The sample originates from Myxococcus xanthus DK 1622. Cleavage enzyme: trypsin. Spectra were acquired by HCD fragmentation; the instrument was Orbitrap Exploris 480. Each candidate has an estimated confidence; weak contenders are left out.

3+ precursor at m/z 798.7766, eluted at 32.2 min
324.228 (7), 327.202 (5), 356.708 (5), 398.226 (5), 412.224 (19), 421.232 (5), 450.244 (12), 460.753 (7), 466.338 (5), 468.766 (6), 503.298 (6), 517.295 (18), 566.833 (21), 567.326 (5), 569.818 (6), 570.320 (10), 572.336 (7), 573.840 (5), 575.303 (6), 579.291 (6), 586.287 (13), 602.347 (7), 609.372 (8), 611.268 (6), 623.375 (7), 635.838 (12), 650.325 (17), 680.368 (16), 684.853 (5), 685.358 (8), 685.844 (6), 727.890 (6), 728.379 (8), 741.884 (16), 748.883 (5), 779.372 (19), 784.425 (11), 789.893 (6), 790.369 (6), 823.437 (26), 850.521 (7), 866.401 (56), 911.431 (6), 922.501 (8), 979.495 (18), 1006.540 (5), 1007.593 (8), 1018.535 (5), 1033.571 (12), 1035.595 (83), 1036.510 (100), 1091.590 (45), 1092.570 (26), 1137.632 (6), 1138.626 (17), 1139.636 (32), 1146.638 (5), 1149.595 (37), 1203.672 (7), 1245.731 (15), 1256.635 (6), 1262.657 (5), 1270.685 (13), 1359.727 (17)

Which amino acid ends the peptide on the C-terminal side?
R = arginine.

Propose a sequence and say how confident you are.
1. IVPVRGDIGQPLLGLSEAEFQR | confident

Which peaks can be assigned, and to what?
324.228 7 internal PLL
327.202 5 none
356.708 5 none
398.226 5 none
412.224 19 none
421.232 5 none
450.244 12 y3
460.753 7 none
466.338 5 none
468.766 6 none
503.298 6 none
517.295 18 none
566.833 21 b11++
567.326 5 none
569.818 6 none
570.320 10 none
572.336 7 none
573.840 5 none
575.303 6 y10++
579.291 6 y4
586.287 13 none
602.347 7 none
609.372 8 none
611.268 6 none
623.375 7 b12++
635.838 12 none
650.325 17 y5
680.368 16 y12++
684.853 5 none
685.358 8 none
685.844 6 none
727.890 6 none
728.379 8 none
741.884 16 none
748.883 5 none
779.372 19 y6
784.425 11 none
789.893 6 none
790.369 6 none
823.437 26 none
850.521 7 b8
866.401 56 y7
911.431 6 none
922.501 8 none
979.495 18 y8
1006.540 5 none
1007.593 8 none
1018.535 5 none
1033.571 12 none
1035.595 83 b10
1036.510 100 y9
1091.590 45 y20++
1092.570 26 none
1137.632 6 none
1138.626 17 none
1139.636 32 none
1146.638 5 none
1149.595 37 y10
1203.672 7 none
1245.731 15 b12
1256.635 6 none
1262.657 5 y11
1270.685 13 none
1359.727 17 y12